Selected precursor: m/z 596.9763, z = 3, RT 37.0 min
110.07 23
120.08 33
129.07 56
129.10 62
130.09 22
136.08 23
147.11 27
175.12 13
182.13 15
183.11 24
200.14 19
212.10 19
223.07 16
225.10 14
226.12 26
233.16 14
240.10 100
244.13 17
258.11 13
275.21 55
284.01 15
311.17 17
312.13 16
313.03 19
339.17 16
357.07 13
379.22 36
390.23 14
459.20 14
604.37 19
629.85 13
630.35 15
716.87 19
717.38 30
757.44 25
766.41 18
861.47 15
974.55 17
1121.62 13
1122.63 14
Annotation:
147.11: y(1)
275.21: y(2)
390.23: y(3)
604.37: y(5)
861.47: y(7)
974.55: y(8)
1121.62: y(9)
629.85: y(10)++
716.87: y(12)++
766.41: y(13)++
258.11: b(2)
129.10: y(1)-H2O
130.09: y(1)-NH3
240.10: b(2)-H2O
339.17: b(3)-H2O
225.10: internal-SH
244.13: internal-DK
312.13: internal-SSH
459.20: internal-SSHF
110.07: immonium H
120.08: immonium F
630.35: y(10)++ 13C
717.38: y(12)++ 13C
1122.63: y(9) 13C
Potential peptides:
#1 EQVSSHFLEQTLDKK	99%
Modifications: none
Formula: C78H125N21O27
Monoisotopic mass: 1787.9054 Da
Precursor mass error: +0.9 ppm
Bonds covered: 10 of 14
Source protein: Integrator complex subunit 4 (INTS4, Q96HW7)
Species: Homo sapiens

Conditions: The sample material stems from Homo sapiens. Ions fragmented via HCD.